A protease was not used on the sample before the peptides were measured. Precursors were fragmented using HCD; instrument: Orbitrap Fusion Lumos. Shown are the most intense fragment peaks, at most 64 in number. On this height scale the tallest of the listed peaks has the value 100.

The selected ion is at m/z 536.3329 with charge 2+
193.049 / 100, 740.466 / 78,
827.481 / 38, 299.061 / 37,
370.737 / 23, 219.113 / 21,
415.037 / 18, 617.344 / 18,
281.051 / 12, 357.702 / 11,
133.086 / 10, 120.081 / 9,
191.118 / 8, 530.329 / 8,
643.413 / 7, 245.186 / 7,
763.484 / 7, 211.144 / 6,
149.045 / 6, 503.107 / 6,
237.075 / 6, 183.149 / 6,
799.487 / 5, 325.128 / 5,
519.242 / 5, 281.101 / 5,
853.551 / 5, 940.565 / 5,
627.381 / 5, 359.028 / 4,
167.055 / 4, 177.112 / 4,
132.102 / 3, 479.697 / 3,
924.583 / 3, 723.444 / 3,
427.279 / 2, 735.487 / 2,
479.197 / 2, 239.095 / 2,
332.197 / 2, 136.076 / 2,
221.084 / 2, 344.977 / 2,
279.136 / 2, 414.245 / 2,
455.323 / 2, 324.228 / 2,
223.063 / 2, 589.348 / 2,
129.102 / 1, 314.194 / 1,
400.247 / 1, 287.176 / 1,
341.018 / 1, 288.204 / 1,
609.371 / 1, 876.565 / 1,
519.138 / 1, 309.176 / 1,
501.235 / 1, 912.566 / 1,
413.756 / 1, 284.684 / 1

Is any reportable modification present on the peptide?
No modification to report.

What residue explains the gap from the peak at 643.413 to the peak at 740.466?
Peak-to-peak difference 97.053; matches proline (P), residue mass 97.053.

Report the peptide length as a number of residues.
It has 9 residues.

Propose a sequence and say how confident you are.
FAIPLIERL
Reliability: 99%

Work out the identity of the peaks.
| m/z | ion |
|---|---|
| 132.10 | y1 |
| 288.20 | y2 |
| 530.33 | y4 |
| 643.41 | y5 |
| 740.47 | y6 |
| 370.74 | y6 2+ |
| 853.55 | y7 |
| 427.28 | y7 2+ |
| 924.58 | y8 |
| 219.11 | b2 |
| 332.20 | b3 |
| 940.57 | b8 |
| 723.44 | y6-NH3 |
| 191.12 | a2 |
| 912.57 | a8 |
| 324.23 | IPL internal |
| 609.37 | PLIER internal |
| 120.08 | immonium F |

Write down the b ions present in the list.
b2, b3 and b8.

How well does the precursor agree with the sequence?
The m/z calculates to 536.3317, so the error is +2.3 ppm.

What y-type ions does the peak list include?
y1, y2, y4, y5, y6, y7 and y8.